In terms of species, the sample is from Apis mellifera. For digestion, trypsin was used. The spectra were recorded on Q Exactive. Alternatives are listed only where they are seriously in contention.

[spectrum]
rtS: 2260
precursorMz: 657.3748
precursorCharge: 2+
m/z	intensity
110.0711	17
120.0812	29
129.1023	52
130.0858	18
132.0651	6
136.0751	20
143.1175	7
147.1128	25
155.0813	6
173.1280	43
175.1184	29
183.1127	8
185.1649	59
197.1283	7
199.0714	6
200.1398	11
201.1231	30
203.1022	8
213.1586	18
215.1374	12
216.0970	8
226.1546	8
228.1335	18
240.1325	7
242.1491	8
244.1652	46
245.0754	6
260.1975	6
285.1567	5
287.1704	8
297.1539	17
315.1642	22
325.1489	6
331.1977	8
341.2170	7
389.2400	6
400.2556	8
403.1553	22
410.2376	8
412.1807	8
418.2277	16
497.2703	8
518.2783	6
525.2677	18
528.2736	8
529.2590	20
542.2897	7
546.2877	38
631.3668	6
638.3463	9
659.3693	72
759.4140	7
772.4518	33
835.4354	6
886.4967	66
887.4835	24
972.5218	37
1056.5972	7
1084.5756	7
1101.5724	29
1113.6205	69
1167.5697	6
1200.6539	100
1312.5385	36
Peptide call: ISGGLNLLQSSPK
Conf.: 0.99
Calculated mass: 1312.7351 Da; Mass error: -0.0 ppm; Bond coverage: 12 of 12; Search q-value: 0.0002; Organism: Apis mellifera
What each peak is:
147.1128  y1 +K
244.1652  y2 +P
331.1977  y3 +S
418.2277  y4 +S
546.2877  y5 +Q
659.3693  y6 +L
772.4518  y7 +L
886.4967  y8 +N
1056.5972  y10 +GL
1113.6205  y11 +G
1200.6539  y12 +S
201.1231  b2 +IS
315.1642  b4 +GG
542.2897  b6 +LN
129.1023  y1-H2O
130.0858  y1-NH3
226.1546  y2-H2O
528.2736  y5-H2O
529.2590  y5-NH3
183.1127  b2-H2O
240.1325  b3-H2O
297.1539  b4-H2O
410.2376  b5-H2O
525.2677  b6-NH3
638.3463  b7-NH3
173.1280  a2
287.1704  a4
200.1398  internal-LN-CO
216.0970  internal-QS
228.1335  internal-LN
242.1491  internal-LQ
285.1567  internal-GLN
341.2170  internal-LNL